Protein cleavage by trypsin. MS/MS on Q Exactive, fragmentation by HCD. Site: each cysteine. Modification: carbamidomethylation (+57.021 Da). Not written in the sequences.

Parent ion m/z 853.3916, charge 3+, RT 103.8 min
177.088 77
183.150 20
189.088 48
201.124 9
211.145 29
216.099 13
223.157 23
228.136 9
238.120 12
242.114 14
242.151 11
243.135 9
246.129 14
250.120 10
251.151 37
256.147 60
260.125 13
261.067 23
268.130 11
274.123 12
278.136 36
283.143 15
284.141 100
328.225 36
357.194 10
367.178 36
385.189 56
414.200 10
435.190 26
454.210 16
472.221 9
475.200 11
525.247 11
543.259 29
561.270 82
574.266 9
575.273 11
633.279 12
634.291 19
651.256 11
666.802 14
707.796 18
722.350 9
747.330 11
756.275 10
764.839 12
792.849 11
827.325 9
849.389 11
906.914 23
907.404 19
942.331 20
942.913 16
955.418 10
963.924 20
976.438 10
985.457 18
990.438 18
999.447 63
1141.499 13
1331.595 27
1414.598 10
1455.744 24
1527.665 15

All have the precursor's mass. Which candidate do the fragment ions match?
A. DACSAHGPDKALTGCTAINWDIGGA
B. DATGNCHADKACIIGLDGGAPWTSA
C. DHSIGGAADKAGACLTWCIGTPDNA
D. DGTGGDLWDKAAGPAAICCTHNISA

Chosen: B (DATGNCHADKACIIGLDGGAPWTSA). How many b and y ions does each candidate match? 0 for A, 15 for B, 0 for C and 1 for D.

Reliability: 0.99
Peak labels: 177.088 = y2, 260.125 = a3, 278.136 = y3, 283.143 = internal GGAP, 367.178 = internal PWT-H2O, 385.189 = internal PWT, 472.221 = internal PWTS, 475.200 = internal DKAC, 543.259 = y5-H2O, 561.270 = y5, 651.256 = b12^2, 707.796 = b13^2, 756.275 = b7, 792.849 = b15^2, 827.325 = b8, 849.389 = b16^2, 906.914 = b17^2, 942.331 = b9, 955.418 = b19-NH3^2, 963.924 = b19^2, 990.438 = b20-H2O^2, 999.447 = b20^2, 1414.598 = b13, 1527.665 = b14